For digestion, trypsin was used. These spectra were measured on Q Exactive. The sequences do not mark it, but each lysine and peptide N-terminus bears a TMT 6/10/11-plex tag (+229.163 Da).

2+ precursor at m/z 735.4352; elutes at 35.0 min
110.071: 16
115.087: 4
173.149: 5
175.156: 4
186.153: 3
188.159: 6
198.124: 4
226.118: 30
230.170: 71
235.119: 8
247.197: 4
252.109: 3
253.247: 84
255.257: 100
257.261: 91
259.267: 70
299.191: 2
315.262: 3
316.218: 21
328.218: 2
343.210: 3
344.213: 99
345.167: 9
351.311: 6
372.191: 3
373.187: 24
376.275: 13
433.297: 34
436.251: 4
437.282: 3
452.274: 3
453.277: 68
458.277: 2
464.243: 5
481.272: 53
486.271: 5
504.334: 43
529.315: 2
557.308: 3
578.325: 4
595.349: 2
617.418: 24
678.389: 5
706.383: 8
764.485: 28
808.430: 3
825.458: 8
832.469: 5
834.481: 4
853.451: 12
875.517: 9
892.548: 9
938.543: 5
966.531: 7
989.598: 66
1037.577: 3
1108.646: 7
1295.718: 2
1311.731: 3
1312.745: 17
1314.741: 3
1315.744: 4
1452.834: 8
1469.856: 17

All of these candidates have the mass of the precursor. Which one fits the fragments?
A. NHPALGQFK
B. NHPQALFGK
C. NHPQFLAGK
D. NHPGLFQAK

Answer: C (NHPQFLAGK). Matching b and y ions: 6 for A, 10 for B, 14 for C and 6 for D.

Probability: 0.99
Labelled peaks:
| m/z | ion |
|---|---|
| 110.071 | Imm-H |
| 198.124 | int. PQ-CO |
| 226.118 | int. PQ |
| 230.170 | cleaved tag |
| 235.119 | int. HP |
| 316.218 | a1+ |
| 344.213 | b1+ |
| 373.187 | int. PQF |
| 376.275 | y1+ |
| 433.297 | y2+ |
| 453.277 | a2+ |
| 464.243 | b2-NH3+ |
| 481.272 | b2+ |
| 486.271 | int. PQFL |
| 504.334 | y3+ |
| 557.308 | int. PQFLA |
| 578.325 | b3+ |
| 617.418 | y4+ |
| 678.389 | a4+ |
| 706.383 | b4+ |
| 764.485 | y5+ |
| 825.458 | a5+ |
| 853.451 | b5+ |
| 875.517 | y6-NH3+ |
| 892.548 | y6+ |
| 938.543 | a6+ |
| 966.531 | b6+ |
| 989.598 | y7+ |
| 1037.577 | b7+ |
| 1469.856 | prec+ |